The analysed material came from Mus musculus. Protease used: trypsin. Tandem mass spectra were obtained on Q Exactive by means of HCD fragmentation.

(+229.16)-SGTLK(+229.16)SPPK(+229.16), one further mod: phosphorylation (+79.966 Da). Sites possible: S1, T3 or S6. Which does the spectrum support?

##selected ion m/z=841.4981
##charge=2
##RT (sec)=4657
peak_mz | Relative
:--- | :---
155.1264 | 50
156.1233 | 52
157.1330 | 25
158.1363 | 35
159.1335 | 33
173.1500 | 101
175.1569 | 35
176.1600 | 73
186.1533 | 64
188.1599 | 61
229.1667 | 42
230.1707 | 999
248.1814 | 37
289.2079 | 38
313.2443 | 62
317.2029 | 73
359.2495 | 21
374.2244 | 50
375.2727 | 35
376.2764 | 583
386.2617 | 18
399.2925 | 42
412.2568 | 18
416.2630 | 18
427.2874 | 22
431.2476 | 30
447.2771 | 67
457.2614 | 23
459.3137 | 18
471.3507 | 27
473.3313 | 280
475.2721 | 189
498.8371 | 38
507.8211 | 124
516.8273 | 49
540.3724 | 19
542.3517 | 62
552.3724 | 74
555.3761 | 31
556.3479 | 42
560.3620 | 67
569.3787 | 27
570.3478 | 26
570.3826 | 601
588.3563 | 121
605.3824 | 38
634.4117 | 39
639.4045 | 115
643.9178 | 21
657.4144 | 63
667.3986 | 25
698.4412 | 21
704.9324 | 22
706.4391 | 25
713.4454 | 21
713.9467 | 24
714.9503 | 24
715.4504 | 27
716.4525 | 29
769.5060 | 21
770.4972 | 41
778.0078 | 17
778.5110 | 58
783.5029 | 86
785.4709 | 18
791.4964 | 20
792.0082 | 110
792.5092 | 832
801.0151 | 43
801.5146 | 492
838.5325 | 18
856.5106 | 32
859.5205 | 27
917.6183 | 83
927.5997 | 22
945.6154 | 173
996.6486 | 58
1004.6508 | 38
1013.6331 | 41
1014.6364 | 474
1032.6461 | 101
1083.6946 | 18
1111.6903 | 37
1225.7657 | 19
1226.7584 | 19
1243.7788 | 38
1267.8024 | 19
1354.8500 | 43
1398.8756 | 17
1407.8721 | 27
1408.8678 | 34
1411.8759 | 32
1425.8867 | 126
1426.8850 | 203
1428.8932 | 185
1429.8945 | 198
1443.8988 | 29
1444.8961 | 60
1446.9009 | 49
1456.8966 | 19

With the modification on S6 there is a fit to b3 at 475.2721, b4 at 588.3563 and b5 at 945.6154; with it on T3 there is not. Putting the modification on S6 matches b3 at 475.2721, b4 at 588.3563 and b5 at 945.6154; putting it on S1 does not. It sits on S6: (+229.16)-SGTLK(+229.16)S(+79.97)PPK(+229.16).

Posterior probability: 99%
Fragment ions:
230.1707 intact tag
289.2079 a1
317.2029 b1
359.2495 y1-NH3
374.2244 b2
376.2764 y1
447.2771 a3
457.2614 b3-H2O
471.3507 internal LK(+229.16)
473.3313 y2
475.2721 b3
498.8371 y5-H3PO4^2
507.8211 b6-H3PO4^2
552.3724 y3-H2O
555.3761 y6-H3PO4^2
556.3479 b7-H3PO4^2
560.3620 a4
570.3478 b4-H2O
570.3826 y3
588.3563 b4
634.4117 y8-H3PO4^2
639.4045 y4-H3PO4
792.5092 p-H3PO4^2
917.6183 a5
927.5997 b5-H2O
945.6154 b5
1014.6364 b6-H3PO4
1111.6903 b7-H3PO4